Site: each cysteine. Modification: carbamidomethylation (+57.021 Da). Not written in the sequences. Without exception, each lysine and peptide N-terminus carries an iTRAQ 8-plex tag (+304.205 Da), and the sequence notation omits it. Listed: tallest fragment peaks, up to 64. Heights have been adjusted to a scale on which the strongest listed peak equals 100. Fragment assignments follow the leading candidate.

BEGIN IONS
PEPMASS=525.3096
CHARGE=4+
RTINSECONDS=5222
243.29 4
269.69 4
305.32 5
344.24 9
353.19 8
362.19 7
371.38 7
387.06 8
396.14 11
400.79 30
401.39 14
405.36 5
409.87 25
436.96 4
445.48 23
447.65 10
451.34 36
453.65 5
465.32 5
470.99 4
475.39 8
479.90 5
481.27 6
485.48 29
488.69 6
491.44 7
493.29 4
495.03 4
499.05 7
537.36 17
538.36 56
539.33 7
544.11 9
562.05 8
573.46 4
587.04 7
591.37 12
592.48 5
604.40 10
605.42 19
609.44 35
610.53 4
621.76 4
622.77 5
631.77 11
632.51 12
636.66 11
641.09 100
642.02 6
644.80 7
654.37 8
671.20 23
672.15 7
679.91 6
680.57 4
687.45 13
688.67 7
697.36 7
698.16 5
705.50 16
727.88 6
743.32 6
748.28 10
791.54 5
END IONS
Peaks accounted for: 451.34: y1; 538.36: y2; 609.44: y3; 562.05: y8²⁺; 605.42: y9²⁺; 641.09: y10²⁺; 748.28: y12²⁺; 362.19: b1; 475.39: b2; 604.40: b3; 445.48: b6²⁺; 591.37: y3-H2O; 791.54: y5-H2O; 687.45: b4-H2O; 537.36: b8-H2O²⁺; 705.50: b4 or y4-NH3; 539.33: y2 13C; 610.53: y3 13C
Top candidate: GLETIASDVVSLASK (confidence 99%)
Modifications: only the fixed ones
Mass error: -2.4 ppm
Bond coverage: 9 of 14
Observed mass: 2097.209 Da
Order not shown by the fragments: T4-I5, D8-L12

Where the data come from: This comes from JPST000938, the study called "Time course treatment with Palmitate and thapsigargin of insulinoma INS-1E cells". Organism: Rattus rattus. Conditions of this sample: material: INS-1E insulinoma cells; strain: INS-1E. The protease used was trypsin. The instrument was LTQ Orbitrap Velos, and the fragmentation method was CID. MS2 resolution: low (0.5 m/z tolerance).